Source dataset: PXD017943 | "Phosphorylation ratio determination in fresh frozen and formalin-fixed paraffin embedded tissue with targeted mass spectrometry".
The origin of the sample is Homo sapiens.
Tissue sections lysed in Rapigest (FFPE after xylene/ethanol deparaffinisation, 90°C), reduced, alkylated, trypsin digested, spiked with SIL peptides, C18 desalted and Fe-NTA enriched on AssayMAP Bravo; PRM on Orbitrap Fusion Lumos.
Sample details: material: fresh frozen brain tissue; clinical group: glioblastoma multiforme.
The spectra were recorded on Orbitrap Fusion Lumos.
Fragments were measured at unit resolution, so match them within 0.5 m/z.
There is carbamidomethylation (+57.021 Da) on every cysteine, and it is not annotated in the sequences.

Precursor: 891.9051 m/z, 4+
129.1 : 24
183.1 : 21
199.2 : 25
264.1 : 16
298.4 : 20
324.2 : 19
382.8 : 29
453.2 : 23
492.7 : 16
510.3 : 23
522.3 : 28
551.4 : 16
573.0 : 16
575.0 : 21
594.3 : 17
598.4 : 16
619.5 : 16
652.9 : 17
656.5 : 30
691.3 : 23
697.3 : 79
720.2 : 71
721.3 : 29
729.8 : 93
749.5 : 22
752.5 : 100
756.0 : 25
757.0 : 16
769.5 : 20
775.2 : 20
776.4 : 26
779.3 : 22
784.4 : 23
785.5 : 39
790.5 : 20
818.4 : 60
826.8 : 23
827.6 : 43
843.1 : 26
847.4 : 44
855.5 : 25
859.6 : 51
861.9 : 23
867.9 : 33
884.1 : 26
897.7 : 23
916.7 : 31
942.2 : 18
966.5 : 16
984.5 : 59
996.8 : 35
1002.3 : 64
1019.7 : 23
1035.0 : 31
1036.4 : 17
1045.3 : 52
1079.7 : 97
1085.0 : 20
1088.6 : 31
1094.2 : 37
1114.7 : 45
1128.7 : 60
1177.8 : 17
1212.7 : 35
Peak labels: nothing assigned
Likeliest peptide: not identified
Observed mass: 3563.591 Da